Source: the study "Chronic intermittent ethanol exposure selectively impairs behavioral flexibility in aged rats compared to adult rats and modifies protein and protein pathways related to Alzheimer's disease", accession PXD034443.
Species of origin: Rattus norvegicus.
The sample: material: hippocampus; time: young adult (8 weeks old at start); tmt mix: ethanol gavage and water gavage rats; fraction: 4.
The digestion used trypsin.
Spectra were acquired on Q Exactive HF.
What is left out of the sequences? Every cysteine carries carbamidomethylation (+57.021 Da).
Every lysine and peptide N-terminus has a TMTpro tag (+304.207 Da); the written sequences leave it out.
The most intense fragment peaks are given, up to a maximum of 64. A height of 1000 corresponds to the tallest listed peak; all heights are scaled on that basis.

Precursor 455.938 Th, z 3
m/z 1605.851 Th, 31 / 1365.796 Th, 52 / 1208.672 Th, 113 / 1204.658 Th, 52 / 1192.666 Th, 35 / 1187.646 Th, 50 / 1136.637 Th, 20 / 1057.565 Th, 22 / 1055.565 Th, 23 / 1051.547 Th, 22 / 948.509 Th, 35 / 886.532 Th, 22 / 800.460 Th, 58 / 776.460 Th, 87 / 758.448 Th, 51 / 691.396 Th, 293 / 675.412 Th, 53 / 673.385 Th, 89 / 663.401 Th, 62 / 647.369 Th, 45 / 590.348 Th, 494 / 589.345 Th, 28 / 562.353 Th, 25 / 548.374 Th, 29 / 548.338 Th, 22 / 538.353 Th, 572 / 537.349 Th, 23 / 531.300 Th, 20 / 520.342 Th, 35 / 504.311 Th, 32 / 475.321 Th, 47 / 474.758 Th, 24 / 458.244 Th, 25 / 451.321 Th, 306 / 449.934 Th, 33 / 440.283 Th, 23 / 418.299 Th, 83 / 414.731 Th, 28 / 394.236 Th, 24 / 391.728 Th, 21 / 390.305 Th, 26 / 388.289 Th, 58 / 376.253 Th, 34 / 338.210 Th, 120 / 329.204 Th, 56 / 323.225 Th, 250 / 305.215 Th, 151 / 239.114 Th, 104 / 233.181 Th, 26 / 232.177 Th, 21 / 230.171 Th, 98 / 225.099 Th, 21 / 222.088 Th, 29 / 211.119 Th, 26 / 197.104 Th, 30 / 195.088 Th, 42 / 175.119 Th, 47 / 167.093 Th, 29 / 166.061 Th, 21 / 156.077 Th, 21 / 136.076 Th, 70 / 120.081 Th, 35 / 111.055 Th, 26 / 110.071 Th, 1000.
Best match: IGDTHSK 80%; or LGDTHSK 15%
I/L variants: identical fragment masses.
Precursor neutral mass: 1364.792 Da
Assignments for the first candidate:
| m/z | ion |
|---|---|
| 110.071 | Imm-H |
| 538.353 | y(2) |
| 590.348 | b(3) |
| 451.321 | y(1) |
| 691.396 | b(4) |
| 305.215 | whole tag |
| 338.210 | y(3)++ |
| 239.114 | internal-TH |
| 673.385 | b(4)-H2O |
| 776.460 | y(4) |
| 418.299 | b(1) |
| 663.401 | a(4) |
| 329.204 | y(3)-H2O++ |
| 675.412 | y(3) |
| 1365.796 | prec |
| 758.448 | y(4)-H2O |
| 475.321 | b(2) |
| 520.342 | y(2)-H2O |
| 948.509 | y(6) |
| 449.934 | prec-H2O+++ |
| 197.104 | internal-HS-CO |
| 414.731 | b(5)++ |
| 390.305 | a(1) |
| 211.119 | internal-TH-CO |
| 458.244 | b(6)++ |
| 562.353 | a(3) |
| 474.758 | y(6)++ |
| 225.099 | internal-HS |